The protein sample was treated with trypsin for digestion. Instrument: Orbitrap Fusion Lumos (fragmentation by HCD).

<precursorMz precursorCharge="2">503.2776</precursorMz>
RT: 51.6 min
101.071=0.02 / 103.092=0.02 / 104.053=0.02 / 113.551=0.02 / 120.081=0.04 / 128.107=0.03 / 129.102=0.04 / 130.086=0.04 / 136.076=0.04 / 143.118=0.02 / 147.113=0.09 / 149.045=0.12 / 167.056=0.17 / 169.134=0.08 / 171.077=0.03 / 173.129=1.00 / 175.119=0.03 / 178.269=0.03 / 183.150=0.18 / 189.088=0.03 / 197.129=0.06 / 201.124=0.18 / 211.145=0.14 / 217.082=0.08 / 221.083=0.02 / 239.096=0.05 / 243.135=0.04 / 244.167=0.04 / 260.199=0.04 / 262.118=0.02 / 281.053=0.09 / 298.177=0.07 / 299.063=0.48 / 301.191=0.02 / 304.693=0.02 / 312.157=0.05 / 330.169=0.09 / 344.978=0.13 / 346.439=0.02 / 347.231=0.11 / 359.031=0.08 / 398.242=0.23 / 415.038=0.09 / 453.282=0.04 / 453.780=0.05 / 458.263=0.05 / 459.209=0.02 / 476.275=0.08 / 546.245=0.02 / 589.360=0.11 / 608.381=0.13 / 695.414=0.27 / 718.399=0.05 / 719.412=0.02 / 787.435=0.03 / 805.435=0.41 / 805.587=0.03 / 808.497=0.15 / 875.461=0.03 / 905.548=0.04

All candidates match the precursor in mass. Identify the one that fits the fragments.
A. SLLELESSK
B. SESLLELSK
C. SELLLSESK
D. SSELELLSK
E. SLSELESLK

Candidate E, SLSELESLK.

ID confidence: confident
Matched peaks:
- y1-H2O+, 129.102
- y1-NH3+, 130.086
- y1+, 147.113
- a2+, 173.129
- b2+, 201.124
- y2+, 260.199
- internal-LSE-H2O, 312.157
- internal-LSE, 330.169
- y3+, 347.231
- y4-H2O+, 458.263
- internal-SELE, 459.209
- y4+, 476.275
- y5+, 589.360
- y6+, 718.399
- y7-H2O+, 787.435
- y7+, 805.435